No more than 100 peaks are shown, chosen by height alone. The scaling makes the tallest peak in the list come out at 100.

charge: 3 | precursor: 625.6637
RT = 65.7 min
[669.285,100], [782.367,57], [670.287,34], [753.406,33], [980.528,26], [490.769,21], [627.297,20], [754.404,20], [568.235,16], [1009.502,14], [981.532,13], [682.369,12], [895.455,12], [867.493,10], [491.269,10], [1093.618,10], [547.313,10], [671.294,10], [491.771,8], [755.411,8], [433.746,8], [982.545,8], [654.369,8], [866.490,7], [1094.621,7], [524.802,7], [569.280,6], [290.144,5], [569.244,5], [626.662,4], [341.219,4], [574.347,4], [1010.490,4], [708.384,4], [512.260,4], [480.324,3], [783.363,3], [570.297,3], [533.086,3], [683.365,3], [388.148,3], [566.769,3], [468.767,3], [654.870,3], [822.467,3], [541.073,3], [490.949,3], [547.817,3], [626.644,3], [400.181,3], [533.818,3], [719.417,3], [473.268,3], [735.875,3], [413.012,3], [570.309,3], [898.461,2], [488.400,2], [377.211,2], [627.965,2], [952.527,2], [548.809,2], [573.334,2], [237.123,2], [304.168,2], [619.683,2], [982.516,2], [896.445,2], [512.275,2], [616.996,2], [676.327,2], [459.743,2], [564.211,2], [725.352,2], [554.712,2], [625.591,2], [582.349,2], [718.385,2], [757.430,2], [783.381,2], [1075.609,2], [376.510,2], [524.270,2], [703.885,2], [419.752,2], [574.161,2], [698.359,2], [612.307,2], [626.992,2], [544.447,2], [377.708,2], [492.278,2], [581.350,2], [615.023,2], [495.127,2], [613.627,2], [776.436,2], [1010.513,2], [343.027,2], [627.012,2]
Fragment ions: y_2 (290.144), y_4 (568.235), y_5 (669.285), y_6 (782.367), y_7 (895.455), y_8 (1009.502), b_4 (512.260), b_5 (569.280), b_6 (682.369), b_7 (753.406), b_7^2 (377.211), b_8 (866.490), b_8^2 (433.746), b_9 (980.528), b_9^2 (490.769), b_10 (1093.618), b_10^2 (547.313), b_12^2 (654.369), y_3-17 (388.148), b_10-18 (1075.609), INL internal (341.219), b_9^2+i (491.269), b_9^2+2i (491.771), b_10^2+i (547.817), b_12^2+i (654.870), y_5+i (670.287), y_5+2i (671.294), b_7+i (754.404), b_7+2i (755.411), b_9+i (981.532), y_8+i (1010.513), b_10+i (1094.621)
Best match: FGH(+57.02)LGLAINLITYDDR (prob. 45%) or (+57.02)-FGHLGLAINLITYDDR (prob. 20%)
Positional isomers that this scan does not fully resolve.
Observed mass: 1873.969 Da

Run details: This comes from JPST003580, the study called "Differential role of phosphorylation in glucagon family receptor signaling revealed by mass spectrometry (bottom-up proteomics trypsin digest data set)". Biological source: Homo sapiens. The study asks which C-terminal tail residues of glucagon-family class B1 GPCRs (GCGR, GIPR, GLP-1R) become phosphorylated after agonist stimulation. In this bottom-up dataset, HEK293-derived cells transiently expressing FLAG-tagged GCGR or GIPR were stimulated for 10 min with 1 µM native peptide agonist or DMSO vehicle. In a further GCGR experiment, cells were treated with a biotinylated agonist or antagonist and the receptor was enriched on streptavidin. Receptors were immunoprecipitated or enriched and digested with trypsin for phosphopeptide quantification. Conditions of this sample: strain: FreeStyle 293-F; material: cells; treatment: biotinylated GCGR antagonist; dose: 1 µM; time: 10 min. enzyme=trypsin.